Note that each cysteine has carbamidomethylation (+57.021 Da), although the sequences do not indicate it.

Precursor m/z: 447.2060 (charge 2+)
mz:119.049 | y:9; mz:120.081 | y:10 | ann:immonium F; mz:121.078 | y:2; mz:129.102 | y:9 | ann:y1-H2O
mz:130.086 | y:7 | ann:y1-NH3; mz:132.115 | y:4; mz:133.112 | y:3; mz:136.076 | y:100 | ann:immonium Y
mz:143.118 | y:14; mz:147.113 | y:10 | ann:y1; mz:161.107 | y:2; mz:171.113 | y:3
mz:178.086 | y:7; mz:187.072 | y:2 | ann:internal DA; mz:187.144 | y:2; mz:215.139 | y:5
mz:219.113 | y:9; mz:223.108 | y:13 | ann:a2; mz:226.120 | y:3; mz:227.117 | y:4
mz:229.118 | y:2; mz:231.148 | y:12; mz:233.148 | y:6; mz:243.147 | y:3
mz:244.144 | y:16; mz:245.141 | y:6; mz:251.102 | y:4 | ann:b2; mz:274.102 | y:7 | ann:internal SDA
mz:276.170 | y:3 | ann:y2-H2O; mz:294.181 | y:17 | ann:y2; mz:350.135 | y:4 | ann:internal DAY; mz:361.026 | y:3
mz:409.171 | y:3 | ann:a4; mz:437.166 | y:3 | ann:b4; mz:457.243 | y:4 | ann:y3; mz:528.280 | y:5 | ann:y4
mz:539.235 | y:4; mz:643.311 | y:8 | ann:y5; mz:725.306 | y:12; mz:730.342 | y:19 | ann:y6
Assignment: YSDAYFK (0.99)
Error: +0.9 ppm | Intensity explained: 64% | Backbone bonds with an ion: 6 of 6 | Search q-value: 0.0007 | Observed mass: 892.397 Da

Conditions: Sampled organism(s): Physcomitrium patens. Enzyme used for proteolysis: trypsin. Note that the data were acquired on Q Exactive with HCD fragmentation.